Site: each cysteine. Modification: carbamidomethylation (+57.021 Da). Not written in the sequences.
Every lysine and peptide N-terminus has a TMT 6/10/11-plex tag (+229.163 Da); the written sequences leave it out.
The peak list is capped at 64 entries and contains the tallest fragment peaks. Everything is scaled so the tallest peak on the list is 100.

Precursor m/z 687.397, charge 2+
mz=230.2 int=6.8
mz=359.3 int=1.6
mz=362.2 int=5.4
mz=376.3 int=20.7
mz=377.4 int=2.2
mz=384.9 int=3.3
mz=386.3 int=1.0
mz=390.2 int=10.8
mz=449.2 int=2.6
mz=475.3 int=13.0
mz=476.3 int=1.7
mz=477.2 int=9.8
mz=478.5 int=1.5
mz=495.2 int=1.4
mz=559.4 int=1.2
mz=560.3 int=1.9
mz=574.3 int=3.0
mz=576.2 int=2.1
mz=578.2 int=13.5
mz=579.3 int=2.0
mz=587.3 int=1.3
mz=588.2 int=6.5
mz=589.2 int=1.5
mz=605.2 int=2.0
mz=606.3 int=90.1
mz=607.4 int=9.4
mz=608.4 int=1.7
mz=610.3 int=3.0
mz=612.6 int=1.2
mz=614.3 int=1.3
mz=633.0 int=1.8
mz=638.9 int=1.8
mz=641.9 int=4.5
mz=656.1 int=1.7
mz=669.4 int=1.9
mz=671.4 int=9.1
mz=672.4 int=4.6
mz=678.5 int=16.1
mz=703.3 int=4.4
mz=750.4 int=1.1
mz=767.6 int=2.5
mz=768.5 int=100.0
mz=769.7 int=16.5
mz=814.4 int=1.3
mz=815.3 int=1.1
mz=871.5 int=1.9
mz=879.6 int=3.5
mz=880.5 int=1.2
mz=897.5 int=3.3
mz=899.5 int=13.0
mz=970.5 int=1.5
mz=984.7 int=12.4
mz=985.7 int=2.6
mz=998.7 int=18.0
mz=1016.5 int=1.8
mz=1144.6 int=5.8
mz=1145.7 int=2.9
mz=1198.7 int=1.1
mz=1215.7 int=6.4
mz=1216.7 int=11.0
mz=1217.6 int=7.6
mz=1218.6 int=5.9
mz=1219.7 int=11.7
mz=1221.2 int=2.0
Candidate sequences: {"CSEPPVVK": 0.99}
Molecular formula: C55[13C]8H106N12[15N]2O17S; Calculated monoisotopic mass: 1372.7790 Da; Explained intensity: 78%; Organism: Homo sapiens; Residues the ladder does not order: none
Peak labels: 362.2 a1 | 376.3 y1 | 377.4 y1 isotope | 384.9 y5++ | 390.2 b1 | 475.3 y2 | 476.3 y2 isotope | 477.2 b2 | 574.3 y3 | 578.2 a3 | 588.2 b3-H2O | 589.2 b3-H2O isotope | 606.3 b3 | 607.4 b3 isotope | 671.4 y4 | 672.4 y4 isotope | 678.5 precursor-H2O++ | 703.3 b4 | 768.5 y5 | 769.7 y5 isotope | 879.6 y6-H2O | 897.5 y6 | 899.5 b6 | 984.7 y7 | 985.7 y7 isotope | 998.7 b7

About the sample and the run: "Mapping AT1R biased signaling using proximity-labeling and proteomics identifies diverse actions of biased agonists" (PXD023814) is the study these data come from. Species sampled: Homo sapiens. Recorded for this sample: material: cells (streptavidin-enriched proximity-labeled proteins); genotype: doxycycline-inducible AT1R-APEX overexpression; extract: biotin-streptavidin enrichment; method: TMT multiplexed labeling, Orbitrap. Enzyme: trypsin. Fragmentation | CID. Expect fragment mass errors of up to 0.5 m/z.